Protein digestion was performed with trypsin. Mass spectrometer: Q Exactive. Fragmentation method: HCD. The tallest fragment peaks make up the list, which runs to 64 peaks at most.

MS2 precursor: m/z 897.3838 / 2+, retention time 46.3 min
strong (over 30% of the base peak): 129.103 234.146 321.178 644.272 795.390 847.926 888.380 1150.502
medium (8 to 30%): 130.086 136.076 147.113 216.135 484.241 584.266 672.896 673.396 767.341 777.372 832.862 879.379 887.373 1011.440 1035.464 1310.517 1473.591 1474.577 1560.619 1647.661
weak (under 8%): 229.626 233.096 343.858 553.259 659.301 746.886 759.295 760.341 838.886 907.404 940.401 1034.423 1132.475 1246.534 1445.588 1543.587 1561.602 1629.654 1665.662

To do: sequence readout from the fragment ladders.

Neutral precursor mass: 1792.753 Da, from m/z 897.3838 at charge 2+.

y fragments, read from the C-terminus, starting with one water and one proton (19.018):
y1 147.113: +128.095 = K
y2 234.146: +87.033 = S
y3 321.178: +87.032 = S
y4 484.241: +163.063 = Y
y5 644.272: +160.031 = C(+57.02)
y6 759.295: +115.023 = D
y8 1034.423: +275.128 = a mass that would fit F + Q, or K + M(+15.99)
MH+ minus the last y ion: 759.34 = a gap, not read here

In the b series, reading runs from the N-terminus and begins at a proton (1.007):
b? 659.301: +658.294 = a gap, not read here
b? 760.341: +101.040 = T
b? 907.404: +147.063 = F
b? 1035.464: +128.060 = Q
b? 1150.502: +115.038 = D
b? 1310.517: +160.015 = C(+57.02)
b? 1473.591: +163.074 = Y
b? 1560.619: +87.028 = S
b? 1647.661: +87.042 = S
What remains between the final b ion and the whole peptide (MH+, less water)? 128.09 = K

The steps fix [gap 658.294]TFQDC[Carbamidomethyl]YSSK, where a mass stands for residues that they leave open.

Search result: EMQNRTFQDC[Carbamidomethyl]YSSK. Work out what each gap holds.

EMQNR accounts for the 658.294 gap (calc. 658.286).
Total: 1792.751 Da calculated, 1792.753 Da from the precursor.

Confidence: 99%
Fragment ions:
- 129.103: y1-H2O
- 130.086: y1-NH3
- 136.076: imm Y
- 147.113: y1
- 216.135: y2-H2O
- 233.096: a2
- 234.146: y2
- 321.178: y3
- 484.241: y4
- 644.272: y5
- 659.301: b5
- 759.295: y6
- 760.341: b6
- 767.341: y12++
- 832.862: y13++
- 888.380: precursor-H2O++
- 907.404: b7
- 1034.423: y8
- 1035.464: b8
- 1132.475: b9-H2O
- 1150.502: b9
- 1310.517: b10
- 1445.588: a11
- 1473.591: b11
- 1543.587: b12-NH3
- 1560.619: b12
- 1629.654: b13-H2O
- 1647.661: b13